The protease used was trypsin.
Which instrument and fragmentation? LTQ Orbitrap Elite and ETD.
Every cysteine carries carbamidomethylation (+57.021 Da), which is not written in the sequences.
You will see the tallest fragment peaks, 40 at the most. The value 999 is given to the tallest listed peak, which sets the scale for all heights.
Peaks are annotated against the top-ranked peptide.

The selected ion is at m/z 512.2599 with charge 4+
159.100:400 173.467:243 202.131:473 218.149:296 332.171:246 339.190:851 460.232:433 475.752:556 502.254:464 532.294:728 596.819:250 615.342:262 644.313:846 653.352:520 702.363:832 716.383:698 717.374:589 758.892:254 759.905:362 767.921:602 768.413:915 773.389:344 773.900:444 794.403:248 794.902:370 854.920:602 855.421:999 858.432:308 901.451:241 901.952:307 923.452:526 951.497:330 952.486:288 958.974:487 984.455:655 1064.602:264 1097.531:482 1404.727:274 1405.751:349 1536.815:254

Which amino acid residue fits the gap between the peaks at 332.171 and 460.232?
The difference is 128.061, which corresponds to glutamine (Q), residue mass 128.059.

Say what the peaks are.
y2 +AK 218.149, z2 +AK 202.131, z3 +H 339.190, z4 +Y 502.254, z5 +I 615.342, z6 +T 716.383, z8²⁺ +HP 475.752, z9²⁺ +L 532.294, z10²⁺ +E 596.819, z12²⁺ +NP 702.363, z14²⁺ +SP 794.403, z15²⁺ +Q 858.432, c2 +QW 332.171, c3 +Q 460.232, c5 +SP 644.313, c7 +NP 855.421, c8 +E 984.455, c9 +L 1097.531, c13²⁺ 773.389, c14²⁺ +Y 854.920, c15²⁺ +H 923.452, c16²⁺ +A 958.974, z12+H 1404.727, z14²⁺ 13C 794.902

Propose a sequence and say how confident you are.
  QWQSPNPELHPTIYHAK, 99%

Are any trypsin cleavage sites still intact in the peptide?
None were missed.